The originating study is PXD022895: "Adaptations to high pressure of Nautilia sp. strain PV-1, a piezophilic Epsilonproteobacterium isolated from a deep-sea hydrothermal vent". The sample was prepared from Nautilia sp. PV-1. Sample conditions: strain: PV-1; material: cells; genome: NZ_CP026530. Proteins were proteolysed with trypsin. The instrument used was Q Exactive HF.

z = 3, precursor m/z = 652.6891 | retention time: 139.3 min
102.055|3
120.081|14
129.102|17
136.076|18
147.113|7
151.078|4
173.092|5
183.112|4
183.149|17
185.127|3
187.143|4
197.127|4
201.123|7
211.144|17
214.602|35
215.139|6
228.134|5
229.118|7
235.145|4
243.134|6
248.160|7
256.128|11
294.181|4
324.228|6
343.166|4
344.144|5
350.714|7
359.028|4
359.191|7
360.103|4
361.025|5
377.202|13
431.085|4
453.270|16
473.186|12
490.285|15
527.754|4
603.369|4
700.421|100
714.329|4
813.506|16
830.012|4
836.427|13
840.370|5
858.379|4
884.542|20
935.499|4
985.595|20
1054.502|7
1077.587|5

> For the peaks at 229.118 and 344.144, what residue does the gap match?
For a gap of 115.026, the match is aspartate (D), with residue mass 115.027.

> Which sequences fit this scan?
LN[+0.9840]DELGAGSLTALPIIETK
How sure: high, 95%

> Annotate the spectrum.
147.113 [y(1) +K]; 248.160 [y(2) +T]; 377.202 [y(3) +E]; 490.285 [y(4) +I]; 603.369 [y(5) +I]; 700.421 [y(6) +P]; 350.714 [y(6) 2+]; 813.506 [y(7) +L]; 884.542 [y(8) +A]; 985.595 [y(9) +T]; 229.118 [b(2) +LN[+0.9840]]; 344.144 [b(3) +D]; 473.186 [b(4) +E]; 714.329 [b(7) +LGA]; 858.379 [b(9) +GS]; 129.102 [y(1)-H2O]; 359.191 [y(3)-H2O]; 840.370 [b(9)-H2O]; 1054.502 [b(11)-H2O]; 201.123 [a(2)]; 173.092 [int(TA)]; 183.149 [int(LP-CO)]; 185.127 [int(AL)]; 187.143 [int(LT-CO)]; 197.127 [int(LT-H2O)]; 211.144 [int(LP)]; 215.139 [int(LT)]; 243.134 [int(EL)]; 324.228 [int(LPI)]; 360.103 [int(N[+0.9840]DE)]; 453.270 [int(PIIE)]; 102.055 [imm(E)]

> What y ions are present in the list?
y1, y2, y3, y4, y5, y6, y7, y8 and y9.

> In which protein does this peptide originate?
ATP synthase subunit alpha (atpA, B9L7Y5, Nautilia profundicola), residues 301 to 319.